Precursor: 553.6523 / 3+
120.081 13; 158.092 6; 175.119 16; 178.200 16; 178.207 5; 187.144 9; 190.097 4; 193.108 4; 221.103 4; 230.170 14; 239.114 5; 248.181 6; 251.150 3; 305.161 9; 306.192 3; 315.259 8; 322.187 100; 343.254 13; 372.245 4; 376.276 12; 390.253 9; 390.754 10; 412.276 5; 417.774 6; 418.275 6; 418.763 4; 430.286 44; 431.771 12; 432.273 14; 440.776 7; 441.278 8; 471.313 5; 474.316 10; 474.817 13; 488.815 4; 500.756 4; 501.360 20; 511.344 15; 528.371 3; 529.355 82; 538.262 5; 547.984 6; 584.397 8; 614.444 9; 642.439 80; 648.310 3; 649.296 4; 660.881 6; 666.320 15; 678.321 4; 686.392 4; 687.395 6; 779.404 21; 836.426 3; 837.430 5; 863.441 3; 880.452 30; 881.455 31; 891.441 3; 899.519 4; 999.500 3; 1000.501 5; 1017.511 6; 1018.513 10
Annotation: 120.081 [imm F] | 158.092 [y1-NH3] | 175.119 [y1] | 221.103 [int. HT-H2O] | 230.170 [tag ion] | 239.114 [int. HT] | 251.150 [int. IH] | 305.161 [y2-NH3] | 315.259 [a1] | 322.187 [y2] | 343.254 [b1] | 390.253 [b5++] | 412.276 [b2-H2O] | 430.286 [b2] | 431.771 [b6-H2O++] | 440.776 [b6++] | 501.360 [a3] | 511.344 [b3-H2O] | 529.355 [b3] | 538.262 [y4] | 614.444 [a4] | 642.439 [b4] | 648.310 [y5-H2O] | 649.296 [y5-NH3] | 666.320 [y5] | 779.404 [y6] | 880.452 [y7] | 881.455 [y7 isotope] | 999.500 [y8-H2O] | 1017.511 [y8]
Suggested sequence: (tmt)-ISVIHTLQTDFR
Match probability: 99%
Runners-up: none close
Mods: a TMT 6/10/11-plex tag on the N-terminus; Elemental formula: C72[13C]4H124N19[15N]O21; Theoretical neutral mass: 1657.9354 Da; Error: -0.2 ppm; Intensity explained: 73%; Bond coverage: 10 of 11; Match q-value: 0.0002; Organism: Mus musculus; Neutral mass: 1657.935 Da; Residues whose order the peaks leave open: T9-D10

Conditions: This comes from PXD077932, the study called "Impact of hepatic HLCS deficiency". The specimen is from Mus musculus. Recorded for this sample: run type: fraction series; material: liver; genotype: Hlcs floxed; time: 24 h fasted; tmt mix: eGFP-injected control and iCre-injected Hlcs liver knockout; fraction: 11. Proteins were subjected to digestion with trypsin. MS2 spectra: HCD, acquired on Orbitrap Fusion Lumos.